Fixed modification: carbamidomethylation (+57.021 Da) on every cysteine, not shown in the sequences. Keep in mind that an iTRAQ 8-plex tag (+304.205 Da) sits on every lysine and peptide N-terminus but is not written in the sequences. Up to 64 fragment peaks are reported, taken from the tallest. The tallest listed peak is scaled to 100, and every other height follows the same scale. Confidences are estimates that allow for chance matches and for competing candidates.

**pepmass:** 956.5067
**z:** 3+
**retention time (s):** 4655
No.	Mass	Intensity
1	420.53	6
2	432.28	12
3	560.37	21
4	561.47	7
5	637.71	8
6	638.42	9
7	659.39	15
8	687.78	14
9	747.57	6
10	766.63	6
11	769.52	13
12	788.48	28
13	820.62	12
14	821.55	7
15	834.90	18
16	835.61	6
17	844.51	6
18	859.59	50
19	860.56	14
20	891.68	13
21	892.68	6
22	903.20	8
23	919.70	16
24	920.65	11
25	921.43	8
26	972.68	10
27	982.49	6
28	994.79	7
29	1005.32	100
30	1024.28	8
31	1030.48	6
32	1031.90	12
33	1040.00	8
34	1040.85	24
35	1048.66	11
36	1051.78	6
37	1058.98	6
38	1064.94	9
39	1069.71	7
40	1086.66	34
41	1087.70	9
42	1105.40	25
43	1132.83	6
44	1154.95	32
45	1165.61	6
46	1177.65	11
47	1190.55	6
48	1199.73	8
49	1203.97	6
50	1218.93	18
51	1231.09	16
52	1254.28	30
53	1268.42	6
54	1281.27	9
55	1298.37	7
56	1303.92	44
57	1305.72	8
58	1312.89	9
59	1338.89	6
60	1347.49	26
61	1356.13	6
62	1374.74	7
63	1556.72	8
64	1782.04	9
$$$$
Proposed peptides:
1. SNSQVVEEQSYLLNIAEVQAVSR	near certain
Modifications: only the fixed ones
Molecular formula: C116[13C]7H203N34[15N]O43
Monoisotopic mass: 2866.4979 Da
Intensity explained: 75%
Bond coverage: 17 of 22
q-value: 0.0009
Measured neutral mass: 2866.498 Da
Peak identities:
mz,ion
432.28,y4
560.37,y5
659.39,y6
788.48,y7
859.59,y8
972.68,y9
1086.66,y10
1199.73,y11
1312.89,y12
820.62,b5
919.70,b6
1048.66,b7
1177.65,b8
1305.72,b9
834.90,b12++
1782.04,b13
891.68,b13++
1005.32,b15++
1040.85,b16++
1105.40,b17++
1154.95,b18++
1218.93,b19++
1254.28,b20++
1303.92,b21++
1347.49,b22++
1069.71,y10-NH3
1374.74,b10-H2O
769.52,b11-H2O++
1031.90,b16-H2O++
561.47,y5 iso1
821.55,b5 iso1
860.56,y8 iso1
920.65,b6 iso1
1087.70,y10 iso1

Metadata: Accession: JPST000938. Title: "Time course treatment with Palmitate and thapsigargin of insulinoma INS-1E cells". Taxonomy: Rattus rattus. The sample: material: INS-1E insulinoma cells; strain: INS-1E. Digestion of the proteins employed trypsin. MS/MS on LTQ Orbitrap Velos, fragmentation by CID. Fragments were measured at unit resolution, so match them within 0.5 m/z.